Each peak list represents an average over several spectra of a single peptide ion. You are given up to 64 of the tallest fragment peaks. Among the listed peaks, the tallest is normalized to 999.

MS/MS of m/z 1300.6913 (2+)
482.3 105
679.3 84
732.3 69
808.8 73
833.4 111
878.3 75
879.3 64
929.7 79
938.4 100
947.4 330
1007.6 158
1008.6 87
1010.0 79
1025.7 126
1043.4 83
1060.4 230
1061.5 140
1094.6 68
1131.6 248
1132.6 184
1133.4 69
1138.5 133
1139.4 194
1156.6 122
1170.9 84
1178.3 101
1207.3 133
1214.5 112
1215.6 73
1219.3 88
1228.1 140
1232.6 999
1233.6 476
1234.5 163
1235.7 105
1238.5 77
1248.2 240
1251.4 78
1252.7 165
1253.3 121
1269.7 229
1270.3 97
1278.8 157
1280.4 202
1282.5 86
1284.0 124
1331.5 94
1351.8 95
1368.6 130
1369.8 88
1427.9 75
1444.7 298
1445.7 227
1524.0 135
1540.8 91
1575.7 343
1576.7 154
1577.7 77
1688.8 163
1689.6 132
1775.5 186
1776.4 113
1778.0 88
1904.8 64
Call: INQLLNESLMLVTALNTHIGYDK (confidence 0.99)
Mods: none | Monoisotopic mass: 2599.3680 Da | Intensity explained: 60% | Protein: Fumarate hydratase class II (fumC, P05042)
Peaks accounted for: 482.3: y4 | 679.3: b6-NH3 | 732.3: y6 | 833.4: y7 | 947.4: y8 | 1007.6: b9-H2O | 1008.6: b9-H2O isotope | 1010.0: y18++ | 1043.4: y9-NH3 | 1060.4: y9 | 1061.5: y9 isotope | 1131.6: y10 | 1132.6: y10 isotope | 1138.5: b10-H2O | 1139.4: b10-NH3 | 1156.6: b10 | 1214.5: y11-H2O | 1232.6: y11 | 1233.6: y11 isotope | 1269.7: b11 | 1331.5: y12 | 1368.6: b12 | 1444.7: y13 | 1445.7: y13 isotope | 1540.8: b14 | 1575.7: y14 | 1576.7: y14 isotope | 1688.8: y15 | 1904.8: y17

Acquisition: Sample: Escherichia coli. For these spectra the fragmentation method was CID. The fragment scans are low resolution (about ±0.5 m/z).